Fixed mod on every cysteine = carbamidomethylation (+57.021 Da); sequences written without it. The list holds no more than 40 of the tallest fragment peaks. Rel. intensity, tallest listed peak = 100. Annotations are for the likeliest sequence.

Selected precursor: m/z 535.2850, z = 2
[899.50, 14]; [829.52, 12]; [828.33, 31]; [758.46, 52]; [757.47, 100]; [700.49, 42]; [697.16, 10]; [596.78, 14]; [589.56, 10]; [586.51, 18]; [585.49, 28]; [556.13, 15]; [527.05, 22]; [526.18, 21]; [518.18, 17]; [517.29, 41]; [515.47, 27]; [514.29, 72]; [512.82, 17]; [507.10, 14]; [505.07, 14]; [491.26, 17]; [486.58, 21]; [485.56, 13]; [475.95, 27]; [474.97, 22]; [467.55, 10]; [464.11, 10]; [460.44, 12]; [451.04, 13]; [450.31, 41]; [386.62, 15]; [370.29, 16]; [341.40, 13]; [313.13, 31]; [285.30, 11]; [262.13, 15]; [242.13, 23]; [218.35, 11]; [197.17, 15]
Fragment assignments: 514.29 = y4 | 585.49 = y5 +A | 700.49 = y6 +D | 757.47 = y7 +G | 828.33 = y8 +A | 899.50 = y9 +A | 450.31 = y9²⁺ | 507.10 = y10²⁺ +L | 242.13 = b3 +GLA | 313.13 = b4 +A | 370.29 = b5 +G | 556.13 = b7 +DA | 285.30 = a4 | 526.18 = parent-H2O²⁺ | 515.47 = y4+i | 758.46 = y7+i | 829.52 = y8+i
Plausible peptides:
1. GLAAGDAPEIR [99%]
Mods: none
Chemical formula: C45H76N14O16
Mass error: -0.9 ppm
Cleavages seen: 7 of 10
Order not shown by the fragments: P8-R11

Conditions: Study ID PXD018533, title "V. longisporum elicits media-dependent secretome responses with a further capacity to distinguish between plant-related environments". This sample is of Verticillium longisporum origin. Sample details: strain: Vl43; material: culture supernatant (exoproteome); medium: simulated xylem medium; time: 4 days in test medium after 4 days pre-culture. Proteins were subjected to digestion with trypsin. Recorded with CID fragmentation (instrument: LTQ Orbitrap Velos). Low-resolution MS/MS; allow 0.5 m/z on fragment masses.